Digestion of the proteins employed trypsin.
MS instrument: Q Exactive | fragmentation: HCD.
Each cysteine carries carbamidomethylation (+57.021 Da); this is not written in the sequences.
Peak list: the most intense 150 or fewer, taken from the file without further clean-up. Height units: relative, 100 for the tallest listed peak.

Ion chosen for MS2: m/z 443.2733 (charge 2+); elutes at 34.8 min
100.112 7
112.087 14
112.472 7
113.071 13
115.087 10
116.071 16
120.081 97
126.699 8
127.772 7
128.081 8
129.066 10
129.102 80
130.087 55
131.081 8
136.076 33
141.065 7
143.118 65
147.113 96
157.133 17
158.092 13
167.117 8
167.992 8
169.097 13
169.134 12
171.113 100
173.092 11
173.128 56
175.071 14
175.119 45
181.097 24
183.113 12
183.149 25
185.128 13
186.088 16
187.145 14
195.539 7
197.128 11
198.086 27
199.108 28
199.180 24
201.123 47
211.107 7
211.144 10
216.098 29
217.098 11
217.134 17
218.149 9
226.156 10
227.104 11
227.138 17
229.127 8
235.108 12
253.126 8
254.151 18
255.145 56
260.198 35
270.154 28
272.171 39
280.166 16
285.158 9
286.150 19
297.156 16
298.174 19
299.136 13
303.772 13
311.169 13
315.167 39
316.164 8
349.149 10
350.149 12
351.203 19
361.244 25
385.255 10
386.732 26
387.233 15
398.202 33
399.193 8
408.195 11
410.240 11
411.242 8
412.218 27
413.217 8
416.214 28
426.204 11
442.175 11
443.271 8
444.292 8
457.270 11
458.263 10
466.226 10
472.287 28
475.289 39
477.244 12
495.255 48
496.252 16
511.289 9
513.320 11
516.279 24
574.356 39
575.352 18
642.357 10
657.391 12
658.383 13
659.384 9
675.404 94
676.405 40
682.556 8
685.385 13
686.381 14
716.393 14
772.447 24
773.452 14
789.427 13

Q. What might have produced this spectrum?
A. LPTVNTIK [confident]

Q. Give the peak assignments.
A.
147.113,y1
260.198,y2
361.244,y3
475.289,y4
574.356,y5
675.404,y6
386.732,y7++
211.144,b2
129.102,y1-H2O
130.087,y1-NH3
458.263,y4-NH3
657.391,y6-H2O
658.383,y6-NH3
183.149,a2
443.271,p++
280.166,PTV-H2O internal
297.156,TVN-H2O internal
298.174,PTV internal
315.167,TVN internal
412.218,PTVN internal
416.214,TVNT internal
387.233,y7++ 13C
659.384,y6-NH3 13C
676.405,y6 13C

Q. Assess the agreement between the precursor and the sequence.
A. With a calculated m/z of 443.2738, the error comes to -1.2 ppm.